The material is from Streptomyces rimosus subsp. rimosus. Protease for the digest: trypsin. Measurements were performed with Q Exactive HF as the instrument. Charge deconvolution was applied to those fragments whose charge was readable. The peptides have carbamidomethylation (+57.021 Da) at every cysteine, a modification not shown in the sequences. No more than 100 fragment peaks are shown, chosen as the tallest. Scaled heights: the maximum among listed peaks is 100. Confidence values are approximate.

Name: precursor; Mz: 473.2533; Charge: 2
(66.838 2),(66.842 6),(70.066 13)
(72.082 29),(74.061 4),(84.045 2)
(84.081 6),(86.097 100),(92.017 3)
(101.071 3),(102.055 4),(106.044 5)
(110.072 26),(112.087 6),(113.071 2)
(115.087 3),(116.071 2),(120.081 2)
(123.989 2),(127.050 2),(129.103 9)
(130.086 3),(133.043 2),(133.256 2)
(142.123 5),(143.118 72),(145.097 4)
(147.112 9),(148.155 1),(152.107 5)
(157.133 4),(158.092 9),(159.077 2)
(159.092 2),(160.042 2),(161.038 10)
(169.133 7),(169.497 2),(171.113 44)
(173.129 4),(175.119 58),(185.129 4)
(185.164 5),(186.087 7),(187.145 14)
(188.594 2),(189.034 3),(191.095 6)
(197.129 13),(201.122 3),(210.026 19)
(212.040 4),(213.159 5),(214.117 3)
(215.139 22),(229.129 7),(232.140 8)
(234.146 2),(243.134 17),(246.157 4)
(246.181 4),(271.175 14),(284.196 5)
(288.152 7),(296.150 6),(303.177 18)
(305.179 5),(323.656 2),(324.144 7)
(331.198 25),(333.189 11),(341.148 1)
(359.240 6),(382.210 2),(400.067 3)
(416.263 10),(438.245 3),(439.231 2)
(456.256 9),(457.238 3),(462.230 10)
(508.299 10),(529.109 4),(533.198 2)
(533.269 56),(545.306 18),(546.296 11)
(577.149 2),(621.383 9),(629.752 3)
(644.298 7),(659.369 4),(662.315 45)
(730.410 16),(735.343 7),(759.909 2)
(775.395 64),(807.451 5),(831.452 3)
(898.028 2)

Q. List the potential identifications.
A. {"AVLEAESAR": "99%"}

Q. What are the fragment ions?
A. 175.12 = y1 +R | 246.16 = y2 +A | 333.19 = y3 +S | 462.23 = y4 +E | 533.27 = y5 +A | 662.32 = y6 +E | 775.40 = y7 +L | 171.11 = b2 +AV | 284.20 = b3 +L | 158.09 = y1-NH3 | 229.13 = y2-NH3 | 644.30 = y6-H2O | 143.12 = a2 | 159.08 = internal SA | 185.16 = internal VL-CO | 213.16 = internal VL | 215.14 = internal LE-CO | 243.13 = internal LE | 72.08 = immonium V | 84.05 = immonium E-H2O | 86.10 = immonium L/I | 102.06 = immonium E | 112.09 = immonium R-NH3

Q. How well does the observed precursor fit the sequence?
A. Theoretical m/z 473.2536; mass error -0.7 ppm.

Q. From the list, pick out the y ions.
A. y1, y2, y3, y4, y5, y6 and y7.